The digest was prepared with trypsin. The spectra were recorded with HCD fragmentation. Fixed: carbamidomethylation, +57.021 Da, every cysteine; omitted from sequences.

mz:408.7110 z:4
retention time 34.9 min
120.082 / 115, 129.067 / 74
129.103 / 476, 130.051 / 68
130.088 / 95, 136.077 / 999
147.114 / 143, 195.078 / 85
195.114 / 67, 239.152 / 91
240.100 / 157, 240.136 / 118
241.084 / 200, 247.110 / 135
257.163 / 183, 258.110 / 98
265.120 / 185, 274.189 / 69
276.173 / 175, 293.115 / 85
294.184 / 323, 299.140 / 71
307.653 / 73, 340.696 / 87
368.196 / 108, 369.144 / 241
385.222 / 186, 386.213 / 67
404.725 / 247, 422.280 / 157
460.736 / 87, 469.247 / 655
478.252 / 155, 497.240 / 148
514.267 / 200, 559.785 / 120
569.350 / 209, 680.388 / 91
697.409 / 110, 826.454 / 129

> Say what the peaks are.
- y1, 147.114
- y2, 294.184
- y3, 422.280
- y4, 569.350
- y5, 697.409
- y6, 826.454
- y7^2+, 478.252
- y8^2+, 559.785
- b2, 257.163
- b3, 385.222
- b4, 514.267
- y1-18, 129.103
- y1-17, 130.088
- y2-18, 276.173
- y5-17, 680.388
- y5-17^2+, 340.696
- y6-18^2+, 404.725
- y7-18^2+, 469.247
- b2-18, 239.152
- b2-17, 240.136
- b3-17, 368.196
- b4-17, 497.240
- QE-18 internal, 240.100
- QE internal, 258.110
- EY-28 internal, 265.120
- EY internal, 293.115
- imm(F), 120.082
- imm(Y), 136.077

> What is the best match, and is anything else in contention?
1. KQQEYEEQFKFK - 0.99

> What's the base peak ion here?
m/z 136.077 corresponds to imm(Y), i.e. the immonium ion of tyrosine.

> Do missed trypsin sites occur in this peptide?
missed=2; after K1 and K10.

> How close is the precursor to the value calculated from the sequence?
The calculated value is m/z 408.7071, and the resulting error is +9.6 ppm.